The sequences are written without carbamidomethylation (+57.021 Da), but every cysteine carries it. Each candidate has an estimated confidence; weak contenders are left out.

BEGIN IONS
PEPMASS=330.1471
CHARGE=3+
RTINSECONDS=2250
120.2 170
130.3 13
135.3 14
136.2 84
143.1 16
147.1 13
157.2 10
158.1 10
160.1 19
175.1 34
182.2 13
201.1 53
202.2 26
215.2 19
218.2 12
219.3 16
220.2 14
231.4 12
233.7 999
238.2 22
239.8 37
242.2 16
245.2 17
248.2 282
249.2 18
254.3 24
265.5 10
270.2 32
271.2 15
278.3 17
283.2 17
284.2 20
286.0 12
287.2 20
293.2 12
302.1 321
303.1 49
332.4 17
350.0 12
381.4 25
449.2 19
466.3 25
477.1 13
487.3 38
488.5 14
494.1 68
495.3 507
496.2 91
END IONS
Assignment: SCSCFLSK
ID confidence: 75%
Alternatives: something else, probability 25%
Fragment assignments: F immonium = 120.2; b4^2+ or b2 = 248.2; b4 = 495.3; b4 M+1 = 496.2

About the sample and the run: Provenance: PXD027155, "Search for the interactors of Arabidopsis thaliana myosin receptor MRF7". The sample was taken from Arabidopsis thaliana. Conditions of this sample: strain: Col-0; material: whole seedlings; genotype: wild type; treatment: GFP-Trap pull-down; time: 2 weeks; medium: half-strength MS agar; extract: GFP-Trap co-immunoprecipitate, in-gel trypsin digest. Digestion: trypsin. The fragmentation method was CID, and the measurements were made on LTQ Orbitrap Velos. The fragment scans are low resolution (about ±0.5 m/z).